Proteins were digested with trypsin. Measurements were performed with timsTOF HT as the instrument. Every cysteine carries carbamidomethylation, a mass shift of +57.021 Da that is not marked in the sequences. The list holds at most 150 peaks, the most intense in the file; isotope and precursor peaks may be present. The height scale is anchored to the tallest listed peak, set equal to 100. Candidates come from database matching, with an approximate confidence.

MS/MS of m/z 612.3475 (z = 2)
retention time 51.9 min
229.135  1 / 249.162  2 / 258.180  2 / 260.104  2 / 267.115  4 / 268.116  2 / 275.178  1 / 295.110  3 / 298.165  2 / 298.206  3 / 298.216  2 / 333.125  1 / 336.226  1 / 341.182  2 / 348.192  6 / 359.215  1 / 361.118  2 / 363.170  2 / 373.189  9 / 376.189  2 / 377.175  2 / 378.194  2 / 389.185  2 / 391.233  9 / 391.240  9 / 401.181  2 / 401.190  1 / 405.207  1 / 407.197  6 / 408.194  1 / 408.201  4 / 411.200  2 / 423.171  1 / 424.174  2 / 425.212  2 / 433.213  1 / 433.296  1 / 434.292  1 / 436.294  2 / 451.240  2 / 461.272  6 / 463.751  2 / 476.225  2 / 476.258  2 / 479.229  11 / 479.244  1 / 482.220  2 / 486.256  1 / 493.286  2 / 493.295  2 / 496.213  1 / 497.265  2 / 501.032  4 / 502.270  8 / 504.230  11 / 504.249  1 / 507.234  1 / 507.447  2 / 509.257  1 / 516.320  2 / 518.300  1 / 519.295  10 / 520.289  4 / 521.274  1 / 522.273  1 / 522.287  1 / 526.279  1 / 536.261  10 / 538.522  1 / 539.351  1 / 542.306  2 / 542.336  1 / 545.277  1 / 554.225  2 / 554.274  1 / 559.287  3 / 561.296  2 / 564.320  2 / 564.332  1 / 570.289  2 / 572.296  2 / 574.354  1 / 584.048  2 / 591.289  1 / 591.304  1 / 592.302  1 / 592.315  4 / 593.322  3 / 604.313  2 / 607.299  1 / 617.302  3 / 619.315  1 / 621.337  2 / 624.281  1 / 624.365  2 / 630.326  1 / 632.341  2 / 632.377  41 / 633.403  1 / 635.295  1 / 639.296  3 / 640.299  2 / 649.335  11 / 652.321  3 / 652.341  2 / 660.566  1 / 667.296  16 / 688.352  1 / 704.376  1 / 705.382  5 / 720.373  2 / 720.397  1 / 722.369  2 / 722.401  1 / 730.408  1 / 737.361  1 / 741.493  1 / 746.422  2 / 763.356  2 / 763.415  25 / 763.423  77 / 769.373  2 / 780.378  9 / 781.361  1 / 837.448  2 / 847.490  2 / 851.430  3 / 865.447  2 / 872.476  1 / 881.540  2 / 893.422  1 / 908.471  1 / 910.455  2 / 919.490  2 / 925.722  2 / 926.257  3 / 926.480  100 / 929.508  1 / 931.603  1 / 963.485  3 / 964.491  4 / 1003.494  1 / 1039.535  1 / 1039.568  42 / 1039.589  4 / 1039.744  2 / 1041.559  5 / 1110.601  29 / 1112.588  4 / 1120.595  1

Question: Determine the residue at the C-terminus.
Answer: The residue is lysine (K).

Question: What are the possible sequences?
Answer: IAIYMIQMIK (prob. 0.99)

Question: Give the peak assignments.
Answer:
ion	m/z
y7	926.480
y6	763.423
y8	1039.568
y5	632.377
y9	1110.601
int(AIYM)	479.229
int(MIQM)	504.230
y4	519.295
y3	391.240
int(MIQ)	373.189
y4-NH3	502.270
b4	461.272
int(AIY)	348.192
int(YM-CO)	267.115
b8	964.491
b5	592.315
y8²⁺	520.289
int(YM)	295.110
y7²⁺	463.751
int(QM)	260.104
a5	564.320
b3	298.216
int(IYM)	408.194

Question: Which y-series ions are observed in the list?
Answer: y3, y4, y5, y6, y7, y8 and y9.

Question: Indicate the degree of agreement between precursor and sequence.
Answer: Referenced to the computed m/z of 612.3482, the error is -1.1 ppm.